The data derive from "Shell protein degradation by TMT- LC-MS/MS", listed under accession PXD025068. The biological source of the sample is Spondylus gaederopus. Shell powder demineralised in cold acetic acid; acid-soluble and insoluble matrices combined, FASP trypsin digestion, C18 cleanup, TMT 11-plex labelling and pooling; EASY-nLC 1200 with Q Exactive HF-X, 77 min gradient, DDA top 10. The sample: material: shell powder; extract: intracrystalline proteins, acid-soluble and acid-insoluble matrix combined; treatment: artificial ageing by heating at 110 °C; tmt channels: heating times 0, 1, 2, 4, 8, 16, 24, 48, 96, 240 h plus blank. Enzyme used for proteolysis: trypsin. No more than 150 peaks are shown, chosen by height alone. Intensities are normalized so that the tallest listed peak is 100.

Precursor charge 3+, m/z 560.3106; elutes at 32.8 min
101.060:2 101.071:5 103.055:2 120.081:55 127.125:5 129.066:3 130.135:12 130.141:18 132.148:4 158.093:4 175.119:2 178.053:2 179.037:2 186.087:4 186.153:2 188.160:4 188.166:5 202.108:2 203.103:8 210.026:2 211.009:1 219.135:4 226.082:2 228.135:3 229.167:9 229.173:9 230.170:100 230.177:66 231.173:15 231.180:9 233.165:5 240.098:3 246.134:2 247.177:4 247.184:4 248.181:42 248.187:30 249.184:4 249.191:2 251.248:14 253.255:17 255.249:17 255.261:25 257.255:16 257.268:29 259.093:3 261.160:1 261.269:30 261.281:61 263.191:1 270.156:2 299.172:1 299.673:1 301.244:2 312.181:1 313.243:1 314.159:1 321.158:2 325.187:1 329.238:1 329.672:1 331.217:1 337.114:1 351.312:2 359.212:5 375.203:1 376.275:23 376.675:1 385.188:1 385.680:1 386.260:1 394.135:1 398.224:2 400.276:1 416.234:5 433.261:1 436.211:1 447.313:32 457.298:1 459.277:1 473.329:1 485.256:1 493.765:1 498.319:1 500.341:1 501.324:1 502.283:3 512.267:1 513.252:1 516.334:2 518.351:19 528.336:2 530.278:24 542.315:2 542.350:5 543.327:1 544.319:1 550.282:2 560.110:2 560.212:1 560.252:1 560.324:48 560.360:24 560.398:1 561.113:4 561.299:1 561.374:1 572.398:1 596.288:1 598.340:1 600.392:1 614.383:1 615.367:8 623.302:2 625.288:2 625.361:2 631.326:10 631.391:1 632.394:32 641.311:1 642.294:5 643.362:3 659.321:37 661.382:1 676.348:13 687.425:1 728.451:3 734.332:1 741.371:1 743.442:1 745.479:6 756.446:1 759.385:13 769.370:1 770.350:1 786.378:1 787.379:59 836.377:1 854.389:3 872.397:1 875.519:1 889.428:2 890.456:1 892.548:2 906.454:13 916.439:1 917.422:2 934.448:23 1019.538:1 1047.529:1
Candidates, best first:
* [+229.1629]-EGNEQFINAAK[+229.1629] - almost certain
Modified residues: a TMT 6/10/11-plex tag on the N-terminus and a TMT 6/10/11-plex tag on K11
Formula: C68[13C]8H121N17[15N]2O23
Monoisotopic mass: 1677.9092 Da
Precursor mass error: +0.5 ppm
Bond coverage: 10 of 10
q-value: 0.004
Protein: Trypsin (P00761)
Location: 67-77
Cleavage: one end was not made by the enzyme
Interpreted peaks: 376.275 [y1], 447.313 [y2], 518.351 [y3], 632.394 [y4], 745.479 [y5], 892.548 [y6], 359.212 [b1], 416.234 [b2], 530.278 [b3], 659.321 [b4], 787.379 [b5], 934.448 [b6], 1047.529 [b7], 500.341 [y3-H2O], 501.324 [y3-NH3], 614.383 [y4-H2O], 615.367 [y4-NH3], 728.451 [y5-NH3], 875.519 [y6-NH3], 398.224 [b2-H2O], 512.267 [b3-H2O], 513.252 [b3-NH3], 641.311 [b4-H2O], 642.294 [b4-NH3], 769.370 [b5-H2O], 770.350 [b5-NH3], 916.439 [b6-H2O], 917.422 [b6-NH3], 331.217 [a1], 502.283 [a3], 631.326 [a4], 759.385 [a5], 906.454 [a6], 1019.538 [a7], 299.172 [int(INA)], 375.203 [int(FIN)], 101.071 [Imm-Q], 120.081 [Imm-F], 230.170 [intact tag], 127.125 [tag reporter], 130.135 [tag reporter], 130.141 [tag reporter], 231.173 [intact tag 13C]